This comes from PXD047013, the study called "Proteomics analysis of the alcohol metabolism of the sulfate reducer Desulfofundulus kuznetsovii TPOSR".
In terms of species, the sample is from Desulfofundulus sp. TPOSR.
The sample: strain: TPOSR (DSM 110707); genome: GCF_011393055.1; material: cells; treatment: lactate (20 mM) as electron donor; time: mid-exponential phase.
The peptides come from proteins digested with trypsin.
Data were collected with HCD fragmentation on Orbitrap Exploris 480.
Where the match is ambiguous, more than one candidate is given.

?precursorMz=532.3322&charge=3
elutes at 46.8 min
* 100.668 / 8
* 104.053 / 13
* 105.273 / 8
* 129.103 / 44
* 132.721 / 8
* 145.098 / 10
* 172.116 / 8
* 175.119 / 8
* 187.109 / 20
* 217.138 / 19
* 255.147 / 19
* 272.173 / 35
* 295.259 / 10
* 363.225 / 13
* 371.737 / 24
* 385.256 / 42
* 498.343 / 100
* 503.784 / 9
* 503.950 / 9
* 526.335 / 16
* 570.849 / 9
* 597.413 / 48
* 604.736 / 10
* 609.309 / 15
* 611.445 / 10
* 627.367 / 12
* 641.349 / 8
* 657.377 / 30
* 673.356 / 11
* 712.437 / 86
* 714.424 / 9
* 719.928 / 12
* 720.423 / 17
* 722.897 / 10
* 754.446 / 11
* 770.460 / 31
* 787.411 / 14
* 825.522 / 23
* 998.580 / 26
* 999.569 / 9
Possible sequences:
  MLKLNGLLDVLIPR | 99%
Modifications: none
Calculated monoisotopic mass: 1593.9640 Da
Error: +6.7 ppm
Share of listed intensity explained: 58%
Bond coverage: 8 of 13
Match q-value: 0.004
From protein: Gamma-glutamyl phosphate reductase (proA, A0A1M6FHS5)
Residues: 194-207
Precursor neutral mass: 1593.975 Da
Termini: one end was not made by the enzyme
Order not shown by the fragments: M1-G6
Marked peaks: 498.343 [y4+] | 712.437 [y6+] | 597.413 [y5+] | 385.256 [y3+] | 272.173 [y2+] | 770.460 [b7+] | 657.377 [b6+] | 998.580 [b9+] | 825.522 [y7+] | 255.147 [y2-NH3+] | 217.138 [a2+] | 104.053 [imm M] | 175.119 [y1+]